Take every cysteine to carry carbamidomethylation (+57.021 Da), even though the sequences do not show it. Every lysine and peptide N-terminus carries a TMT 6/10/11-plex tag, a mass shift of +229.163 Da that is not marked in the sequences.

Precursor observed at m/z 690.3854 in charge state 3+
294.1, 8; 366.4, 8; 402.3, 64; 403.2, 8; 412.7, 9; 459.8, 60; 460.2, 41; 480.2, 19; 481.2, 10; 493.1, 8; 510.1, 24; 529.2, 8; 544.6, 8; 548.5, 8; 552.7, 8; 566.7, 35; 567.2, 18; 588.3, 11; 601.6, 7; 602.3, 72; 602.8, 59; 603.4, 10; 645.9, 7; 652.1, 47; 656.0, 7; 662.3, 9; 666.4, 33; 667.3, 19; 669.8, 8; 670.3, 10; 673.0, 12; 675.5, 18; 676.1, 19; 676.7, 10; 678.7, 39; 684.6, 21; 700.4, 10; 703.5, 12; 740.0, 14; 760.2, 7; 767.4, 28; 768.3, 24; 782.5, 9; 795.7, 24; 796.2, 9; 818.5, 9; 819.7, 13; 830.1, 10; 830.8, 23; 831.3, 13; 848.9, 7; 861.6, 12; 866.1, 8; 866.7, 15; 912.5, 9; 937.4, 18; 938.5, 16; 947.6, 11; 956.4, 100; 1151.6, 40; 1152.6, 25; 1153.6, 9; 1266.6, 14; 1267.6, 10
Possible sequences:
1. KTN[Deamidated]DTLAVTGEAFSR (firm)
Mods: deamidation on N3
Chemical formula: C84[13C]8H151N21[15N]2O30
Mass error: +6.6 ppm
Share of listed intensity explained: 43%
Bond coverage: 8 of 14
Source protein: L-cystine-binding protein TcyJ (tcyJ, P0AEM9)
Order not shown by the fragments: K1-N3, T5-L6, G10-E11, F13-R15
Annotation: 402.3 = b3²⁺, 459.8 = b4²⁺, 480.2 = y4, 566.7 = b6²⁺, 602.3 = b7²⁺, 652.1 = b8²⁺, 666.4 = y6, 667.3 = y6 isotope, 684.6 = precursor-H2O³⁺, 767.4 = y7, 795.7 = b11²⁺, 831.3 = b12²⁺, 937.4 = y9, 1151.6 = y11, 1152.6 = y11 isotope, 1266.6 = y12, 1267.6 = y12 isotope

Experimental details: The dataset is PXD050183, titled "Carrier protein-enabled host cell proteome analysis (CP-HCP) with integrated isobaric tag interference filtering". The material is from Escherichia coli. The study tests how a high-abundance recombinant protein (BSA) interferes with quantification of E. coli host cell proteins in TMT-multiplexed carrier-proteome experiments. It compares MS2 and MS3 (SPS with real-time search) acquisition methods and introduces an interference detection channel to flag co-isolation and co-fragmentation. DH5-alpha E. coli grown in LB, lysed, trypsin-digested, TMT-labelled and multiplexed with varying carrier proteome and BSA; analysed on Orbitrap Fusion by data-dependent MS2 or SPS-MS3 with real-time search. Experimental condition: strain: DH5-alpha; material: cell lysate digest; medium: LB broth. The proteins were cleaved with trypsin. The instrument was Orbitrap Fusion, and the fragmentation method was CID. MS2 resolution: low (0.5 m/z tolerance).